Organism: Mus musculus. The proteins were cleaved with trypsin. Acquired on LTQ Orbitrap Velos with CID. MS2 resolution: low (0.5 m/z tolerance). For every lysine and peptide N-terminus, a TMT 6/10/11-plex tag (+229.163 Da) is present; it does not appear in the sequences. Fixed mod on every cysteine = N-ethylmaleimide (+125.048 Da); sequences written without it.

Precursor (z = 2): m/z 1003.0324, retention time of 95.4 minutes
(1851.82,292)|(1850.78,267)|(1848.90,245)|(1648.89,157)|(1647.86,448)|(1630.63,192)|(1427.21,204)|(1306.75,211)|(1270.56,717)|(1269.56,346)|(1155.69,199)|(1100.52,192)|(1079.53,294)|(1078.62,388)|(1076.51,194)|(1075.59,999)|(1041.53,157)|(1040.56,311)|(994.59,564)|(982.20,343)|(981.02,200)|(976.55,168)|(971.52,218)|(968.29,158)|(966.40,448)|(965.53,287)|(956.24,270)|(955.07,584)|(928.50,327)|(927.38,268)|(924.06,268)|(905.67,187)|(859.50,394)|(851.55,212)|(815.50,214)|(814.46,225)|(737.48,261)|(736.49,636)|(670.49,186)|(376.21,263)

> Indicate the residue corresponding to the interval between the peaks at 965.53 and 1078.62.
The gap is 113.09, which matches leucine or isoleucine (L/I), residue mass 113.08.

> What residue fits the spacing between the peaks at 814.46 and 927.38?
The difference is 112.92, which corresponds to leucine or isoleucine (L/I), residue mass 113.08.

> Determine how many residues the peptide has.
Residue count: 12.

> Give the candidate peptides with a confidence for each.
ECLNLLNDMTQK (prob. 99%)

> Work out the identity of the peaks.
| m/z | ion |
|---|---|
| 376.21 | y1+ |
| 736.49 | y4+ |
| 737.48 | y4+ isotope |
| 814.46 | b4+ |
| 851.55 | y5+ |
| 927.38 | b5+ |
| 965.53 | y6+ |
| 1040.56 | b6+ |
| 1041.53 | b6+ isotope |
| 1078.62 | y7+ |
| 1079.53 | y7+ isotope |
| 1269.56 | b8+ |

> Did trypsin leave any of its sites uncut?
The peptide contains none.

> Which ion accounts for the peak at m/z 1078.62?
The peak at m/z 1078.62 is y7+: the last 7 residues (LNDMTQK), charge 1+.

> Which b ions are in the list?
b4, b5, b6 and b8.

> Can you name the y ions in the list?
y1, y4, y5, y6 and y7.